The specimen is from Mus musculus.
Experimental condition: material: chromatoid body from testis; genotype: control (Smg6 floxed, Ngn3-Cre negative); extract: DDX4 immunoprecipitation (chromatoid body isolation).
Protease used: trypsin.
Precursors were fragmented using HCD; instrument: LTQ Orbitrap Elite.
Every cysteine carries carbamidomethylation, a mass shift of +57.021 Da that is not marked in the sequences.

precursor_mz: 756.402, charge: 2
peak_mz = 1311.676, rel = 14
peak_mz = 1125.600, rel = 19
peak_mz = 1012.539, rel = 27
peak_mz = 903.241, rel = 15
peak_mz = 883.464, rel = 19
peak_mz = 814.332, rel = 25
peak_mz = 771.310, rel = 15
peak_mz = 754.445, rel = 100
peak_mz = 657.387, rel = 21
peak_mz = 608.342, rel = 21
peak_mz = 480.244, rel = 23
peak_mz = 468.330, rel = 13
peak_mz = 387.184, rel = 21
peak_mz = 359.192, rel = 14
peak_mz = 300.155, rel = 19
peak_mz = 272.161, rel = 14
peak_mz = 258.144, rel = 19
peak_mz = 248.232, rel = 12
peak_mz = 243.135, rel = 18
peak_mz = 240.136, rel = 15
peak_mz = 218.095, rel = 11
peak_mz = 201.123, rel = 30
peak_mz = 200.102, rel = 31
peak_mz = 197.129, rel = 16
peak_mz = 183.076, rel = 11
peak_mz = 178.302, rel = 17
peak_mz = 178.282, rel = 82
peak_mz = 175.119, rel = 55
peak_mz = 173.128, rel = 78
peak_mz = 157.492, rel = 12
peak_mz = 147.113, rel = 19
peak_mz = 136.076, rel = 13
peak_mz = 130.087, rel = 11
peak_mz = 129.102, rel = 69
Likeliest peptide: SIGEIEEPPGEVKK (near certain, 99%)
Calculated monoisotopic mass: 1510.7879 Da | Cleavages seen: 7 of 13 | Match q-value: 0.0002
Fragment matches: 147.113 is y1, 657.387 is y6, 754.445 is y7, 1012.539 is y9, 1125.600 is y10, 1311.676 is y12, 201.123 is b2, 258.144 is b3, 387.184 is b4, 129.102 is y1-18, 130.087 is y1-17, 240.136 is b3-18, 173.128 is a2, 359.192 is a4, 243.135 is int. EI, 300.155 is int. IGE, 480.244 is int. PPGEV, 608.342 is int. PPGEVK